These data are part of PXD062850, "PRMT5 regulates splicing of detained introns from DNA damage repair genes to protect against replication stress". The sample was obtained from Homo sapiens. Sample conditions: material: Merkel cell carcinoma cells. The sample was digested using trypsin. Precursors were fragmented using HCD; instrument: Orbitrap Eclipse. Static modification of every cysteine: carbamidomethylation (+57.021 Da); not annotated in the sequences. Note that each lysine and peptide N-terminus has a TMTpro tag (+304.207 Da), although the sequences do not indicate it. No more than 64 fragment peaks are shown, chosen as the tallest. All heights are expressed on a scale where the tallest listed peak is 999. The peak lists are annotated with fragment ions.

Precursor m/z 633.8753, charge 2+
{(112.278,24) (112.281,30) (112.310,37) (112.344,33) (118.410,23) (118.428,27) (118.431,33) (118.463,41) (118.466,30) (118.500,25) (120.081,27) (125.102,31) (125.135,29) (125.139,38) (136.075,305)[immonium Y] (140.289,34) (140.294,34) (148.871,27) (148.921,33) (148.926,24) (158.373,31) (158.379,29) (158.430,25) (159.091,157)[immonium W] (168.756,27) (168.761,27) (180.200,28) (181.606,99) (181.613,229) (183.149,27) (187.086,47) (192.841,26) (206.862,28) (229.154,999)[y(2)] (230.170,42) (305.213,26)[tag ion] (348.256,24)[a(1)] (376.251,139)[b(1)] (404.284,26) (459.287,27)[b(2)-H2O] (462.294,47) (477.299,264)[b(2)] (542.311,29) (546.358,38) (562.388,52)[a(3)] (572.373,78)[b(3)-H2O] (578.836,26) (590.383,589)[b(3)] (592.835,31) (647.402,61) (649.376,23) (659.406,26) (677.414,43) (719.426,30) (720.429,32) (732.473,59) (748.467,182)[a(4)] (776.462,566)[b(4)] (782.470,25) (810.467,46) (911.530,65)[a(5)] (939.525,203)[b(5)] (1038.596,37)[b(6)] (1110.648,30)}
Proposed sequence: ATLWYVPL
Reliability: 0.98
Elemental formula: C57[13C]7H96N10[15N]2O14; Precursor error: +1.3 ppm; Bonds covered: 6 of 7; Protein: Cytosolic acyl coenzyme A thioester hydrolase (ACOT7, O00154); Species: Homo sapiens; Cleavage: one end was not made by the enzyme; Order taken from the database: P7-L8